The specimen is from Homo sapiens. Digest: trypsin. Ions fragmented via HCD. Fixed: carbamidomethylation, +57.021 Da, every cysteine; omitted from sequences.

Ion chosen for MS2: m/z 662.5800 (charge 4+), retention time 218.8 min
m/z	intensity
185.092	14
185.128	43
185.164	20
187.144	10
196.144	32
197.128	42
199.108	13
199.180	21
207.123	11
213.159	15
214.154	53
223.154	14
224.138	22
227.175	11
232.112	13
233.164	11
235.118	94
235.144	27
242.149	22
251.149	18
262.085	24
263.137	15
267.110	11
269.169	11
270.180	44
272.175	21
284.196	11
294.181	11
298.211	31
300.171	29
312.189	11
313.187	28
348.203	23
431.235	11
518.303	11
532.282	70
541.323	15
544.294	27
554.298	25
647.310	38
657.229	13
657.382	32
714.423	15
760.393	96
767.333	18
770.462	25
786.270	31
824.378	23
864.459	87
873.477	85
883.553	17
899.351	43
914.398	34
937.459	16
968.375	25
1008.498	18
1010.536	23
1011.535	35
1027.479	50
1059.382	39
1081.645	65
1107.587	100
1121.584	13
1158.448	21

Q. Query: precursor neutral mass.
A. With 1.00728 as the proton mass, (m/z − 1.00728) × 4 = 2646.291 Da.

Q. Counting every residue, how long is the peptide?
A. 24 amino acid residues.

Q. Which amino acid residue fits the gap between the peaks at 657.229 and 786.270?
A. They sit 129.041 apart, and that matches glutamine (Q) with deamidation (residue mass 129.043).

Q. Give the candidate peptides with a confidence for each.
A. TCEEHQ[Deamidated]LCVVAVLPHILDTGAAGR (prob. 0.99)

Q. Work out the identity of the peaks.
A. 262.085 = b2, 270.180 = internal VVA, 284.196 = internal AVL, 348.203 = internal LPH, 431.235 = y5, 532.282 = y6, 554.298 = y11²⁺, 647.310 = y7, 657.229 = b5, 760.393 = y8, 786.270 = b6, 873.477 = y9, 899.351 = b7, 1010.536 = y10, 1059.382 = b8, 1107.587 = y11, 1158.448 = b9

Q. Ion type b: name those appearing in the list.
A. b2, b5, b6, b7, b8 and b9.

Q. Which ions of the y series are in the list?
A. y5, y6, y7, y8, y9, y10 and y11.

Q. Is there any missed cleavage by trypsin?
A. Missed sites: 0.